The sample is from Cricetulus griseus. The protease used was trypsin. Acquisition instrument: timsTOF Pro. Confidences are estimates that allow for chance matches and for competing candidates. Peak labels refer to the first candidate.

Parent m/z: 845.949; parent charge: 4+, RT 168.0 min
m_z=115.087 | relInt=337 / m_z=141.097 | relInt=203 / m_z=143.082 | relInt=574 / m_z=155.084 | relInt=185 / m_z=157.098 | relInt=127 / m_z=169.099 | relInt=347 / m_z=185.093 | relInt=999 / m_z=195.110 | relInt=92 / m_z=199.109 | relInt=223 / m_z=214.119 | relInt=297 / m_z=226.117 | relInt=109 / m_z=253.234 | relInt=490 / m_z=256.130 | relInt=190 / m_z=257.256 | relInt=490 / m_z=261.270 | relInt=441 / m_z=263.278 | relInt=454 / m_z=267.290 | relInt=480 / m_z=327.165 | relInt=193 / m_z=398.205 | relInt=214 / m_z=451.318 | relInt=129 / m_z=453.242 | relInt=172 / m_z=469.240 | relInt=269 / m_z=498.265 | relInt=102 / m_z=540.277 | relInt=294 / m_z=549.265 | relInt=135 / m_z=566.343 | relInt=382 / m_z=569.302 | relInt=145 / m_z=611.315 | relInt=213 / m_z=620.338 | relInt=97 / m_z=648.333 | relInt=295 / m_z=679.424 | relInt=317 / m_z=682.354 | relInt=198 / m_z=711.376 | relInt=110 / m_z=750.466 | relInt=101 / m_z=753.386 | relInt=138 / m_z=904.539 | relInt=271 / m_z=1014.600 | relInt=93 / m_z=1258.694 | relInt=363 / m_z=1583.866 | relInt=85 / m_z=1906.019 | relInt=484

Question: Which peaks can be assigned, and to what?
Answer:
451.318: y1 +K(tmtpro)
566.343: y2 +D
679.424: y3 +L
750.466: y4 +A
904.539: y6 +GP
1258.694: y9 +PEQ
1583.866: y12 +PEV
1906.019: y15 +PPQ
185.093: b2 +(ac)-AA
256.130: b3 +A
327.165: b4 +A
398.205: b5 +A
469.240: b6 +A
540.277: b7 +A
611.315: b8 +A
682.354: b9 +A
753.386: b10 +A
1014.600: y7-H2O
157.098: a2
115.087: int. AA-CO
143.082: int. AA
214.119: int. AAA
226.117: int. PQ
549.265: int. PPQPE
648.333: int. PPQPEV

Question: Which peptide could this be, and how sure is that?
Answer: (ac)-AAAAAAAAAAAAAAVGGPQPPQPEVPEQGPALDK(tmtpro)
Confidence: 99%